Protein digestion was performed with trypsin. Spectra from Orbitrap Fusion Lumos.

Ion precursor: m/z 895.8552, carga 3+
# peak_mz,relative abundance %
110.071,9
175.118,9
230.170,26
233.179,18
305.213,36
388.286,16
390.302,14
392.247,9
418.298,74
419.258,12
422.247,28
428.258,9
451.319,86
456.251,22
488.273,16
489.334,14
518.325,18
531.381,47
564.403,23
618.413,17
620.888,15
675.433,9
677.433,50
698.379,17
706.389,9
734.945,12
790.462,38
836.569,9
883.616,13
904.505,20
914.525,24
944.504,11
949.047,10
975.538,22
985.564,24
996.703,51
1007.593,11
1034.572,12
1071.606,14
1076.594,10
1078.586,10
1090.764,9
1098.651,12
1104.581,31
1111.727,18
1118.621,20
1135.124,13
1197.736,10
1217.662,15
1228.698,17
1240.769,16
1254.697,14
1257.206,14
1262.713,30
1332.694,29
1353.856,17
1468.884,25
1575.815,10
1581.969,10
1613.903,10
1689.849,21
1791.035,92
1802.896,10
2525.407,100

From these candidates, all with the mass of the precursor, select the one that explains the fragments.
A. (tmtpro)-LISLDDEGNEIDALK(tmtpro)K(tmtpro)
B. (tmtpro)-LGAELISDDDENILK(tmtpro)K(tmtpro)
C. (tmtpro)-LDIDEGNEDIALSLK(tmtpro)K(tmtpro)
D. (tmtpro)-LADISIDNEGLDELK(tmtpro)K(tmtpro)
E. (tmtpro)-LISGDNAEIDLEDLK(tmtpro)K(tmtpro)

(tmtpro)-LISGDNAEIDLEDLK(tmtpro)K(tmtpro), listed as E.

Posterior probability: 0.99
Annotated peaks:
305.213: whole tag
390.302: a1
418.298: b1
451.319: y1
531.381: b2
618.413: b3
620.888: y5(2+)
675.433: b4
677.433: y6(2+)
734.945: y7(2+)
790.462: b5
883.616: y2
904.505: b6
975.538: b7
996.703: y3
1034.572: y13(2+)
1076.594: a8
1104.581: b8
1111.727: y4
1217.662: b9
1240.769: y5
1332.694: b10
1353.856: y6
1468.884: y7
1581.969: y8
1689.849: b13